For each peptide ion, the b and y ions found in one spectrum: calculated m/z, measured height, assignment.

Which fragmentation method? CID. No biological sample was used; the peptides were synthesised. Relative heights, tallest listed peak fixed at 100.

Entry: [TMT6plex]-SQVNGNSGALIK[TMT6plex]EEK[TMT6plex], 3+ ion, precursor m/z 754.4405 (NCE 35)
<1345.846, 3> y8
<1288.824, 6> y7
<1270.695, 6> b11
<1217.787, 6> y6
<1157.611, 18> b10
<1104.703, 15> y5
<1044.527, 100> b9
<991.619, 36> y4
<973.490, 33> b8
<943.523, 55> b14++
<916.469, 9> b7
<909.030, 39> y13++
<879.002, 52> b13++
<859.496, 64> y12++
<829.437, 12> b6
<814.480, 52> b12++
<802.475, 36> y11++
<773.964, 3> y10++
<716.942, 24> y9++
<715.394, 15> b5
<673.426, 30> y8++
<658.372, 24> b4
<644.916, 9> y7++
<634.361, 36> y3
<609.397, 30> y6++
<552.855, 18> y5++
<544.329, 27> b3
<505.318, 30> y2
<496.313, 33> y4++
<445.261, 21> b2
<376.276, 42> y1
<317.202, 12> b1

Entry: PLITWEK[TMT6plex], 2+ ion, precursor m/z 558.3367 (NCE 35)
<1018.613, 2> y6
<905.529, 40> y5
<792.445, 98> y4
<740.398, 64> b6
<691.398, 74> y3
<611.355, 26> b5
<509.810, 6> y6++
<505.318, 100> y2
<453.268, 10> y5++
<425.276, 27> b4
<396.726, 7> y4++
<376.276, 63> y1
<324.228, 35> b3
<211.144, 44> b2

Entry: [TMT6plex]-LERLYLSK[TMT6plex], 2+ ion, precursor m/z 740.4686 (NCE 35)
<1137.683, 6> y7
<1104.661, 16> b7
<1017.629, 29> b6
<1008.640, 16> y6
<904.545, 11> b5
<852.539, 47> y5
<628.398, 30> b3
<576.392, 28> y3
<569.345, 2> y7++
<552.834, 9> b7++
<504.824, 100> y6++
<472.297, 22> b2
<463.308, 49> y2
<376.276, 29> y1
<343.254, 13> b1

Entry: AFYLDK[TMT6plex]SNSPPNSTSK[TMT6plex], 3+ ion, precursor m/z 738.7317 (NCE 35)
<1255.652, 37> b9
<1168.620, 7> b8
<1054.577, 4> b7
<1046.568, 7> y8
<998.541, 7> y14++
<967.545, 7> b6
<959.536, 37> y7
<919.960, 7> b15++
<917.010, 4> y13++
<876.444, 7> b14++
<862.483, 26> y6
<860.468, 19> y12++
<825.920, 7> b13++
<802.954, 7> y11++
<782.404, 4> b12++
<765.430, 7> y5
<725.382, 7> b11++
<676.856, 7> b10++
<651.387, 19> y4
<628.330, 15> b9++
<624.325, 7> y10++
<610.287, 11> b5
<584.814, 7> b8++
<564.355, 19> y3
<523.788, 19> y8++
<480.272, 100> y7++
<463.308, 19> y2
<431.745, 7> y6++
<382.176, 4> b3
<376.276, 22> y1

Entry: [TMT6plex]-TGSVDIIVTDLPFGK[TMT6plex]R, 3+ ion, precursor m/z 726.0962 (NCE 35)
<1343.762, 1> b11
<1261.747, 2> y9
<1230.678, 27> b10
<1162.678, 3> y8
<1061.630, 2> y7
<1014.603, 3> b8
<1001.585, 7> b15++
<946.604, 3> y6
<923.535, 2> y15++
<915.535, 7> b7
<851.509, 1> y13++
<833.519, 11> y5
<802.451, 13> b6
<801.974, 1> y12++
<744.461, 14> y11++
<736.467, 1> y4
<689.367, 15> b5
<687.919, 3> y10++
<631.377, 3> y9++
<581.843, 2> y8++
<574.340, 2> b4
<531.319, 1> y7++
<475.271, 4> b3
<473.805, 100> y6++
<417.263, 6> y5++
<368.737, 1> y4++

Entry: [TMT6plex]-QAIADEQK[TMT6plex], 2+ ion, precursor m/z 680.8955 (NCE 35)
<1003.562, 31> y7
<985.515, 9> b7
<932.525, 22> y6
<857.457, 13> b6
<819.441, 40> y5
<748.404, 18> y4
<728.414, 70> b5
<633.377, 100> y3
<613.387, 15> b4
<542.350, 38> b3
<504.334, 28> y2
<502.285, 2> y7++
<466.766, 2> y6++
<429.266, 37> b2
<376.276, 21> y1
<358.229, 32> b1